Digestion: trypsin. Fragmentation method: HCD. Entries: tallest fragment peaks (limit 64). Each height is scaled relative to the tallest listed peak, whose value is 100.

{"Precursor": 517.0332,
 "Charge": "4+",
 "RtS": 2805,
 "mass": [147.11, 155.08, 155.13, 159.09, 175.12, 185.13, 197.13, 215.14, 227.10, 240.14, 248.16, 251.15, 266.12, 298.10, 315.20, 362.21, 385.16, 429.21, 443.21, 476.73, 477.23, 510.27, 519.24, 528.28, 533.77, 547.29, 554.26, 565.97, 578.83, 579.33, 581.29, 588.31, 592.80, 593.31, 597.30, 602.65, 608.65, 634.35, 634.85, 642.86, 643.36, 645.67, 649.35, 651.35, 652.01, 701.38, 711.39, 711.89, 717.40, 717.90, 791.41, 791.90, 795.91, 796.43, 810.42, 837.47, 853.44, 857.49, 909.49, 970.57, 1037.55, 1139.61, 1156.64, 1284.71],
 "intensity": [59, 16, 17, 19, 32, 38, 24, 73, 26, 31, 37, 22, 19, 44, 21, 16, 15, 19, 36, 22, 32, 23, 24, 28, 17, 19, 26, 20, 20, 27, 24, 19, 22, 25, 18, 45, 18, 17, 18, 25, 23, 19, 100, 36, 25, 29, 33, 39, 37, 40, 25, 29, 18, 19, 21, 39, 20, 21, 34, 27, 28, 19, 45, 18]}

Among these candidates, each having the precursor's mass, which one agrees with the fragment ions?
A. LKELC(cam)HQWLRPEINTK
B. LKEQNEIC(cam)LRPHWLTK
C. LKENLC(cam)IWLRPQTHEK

Best fit: A
b and y ions matched in the spectrum: 16 for A, 5 for B and 3 for C.

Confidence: very strong, 99%
Peaks accounted for:
147.11  y1+
248.16  y2+
362.21  y3+
701.38  y6+
857.49  y7+
970.57  y8+
1156.64  y9+
578.83  y9++
1284.71  y10+
642.86  y10++
711.39  y11++
791.41  y12++
608.65  y14+++
651.35  y15+++
795.91  b12++
909.49  b14++
1139.61  y9-NH3+
634.35  y10-NH3++
159.09  imm W
579.33  y9++ 13C
634.85  y10-NH3++ 13C
711.89  y11++ 13C
791.90  y12++ 13C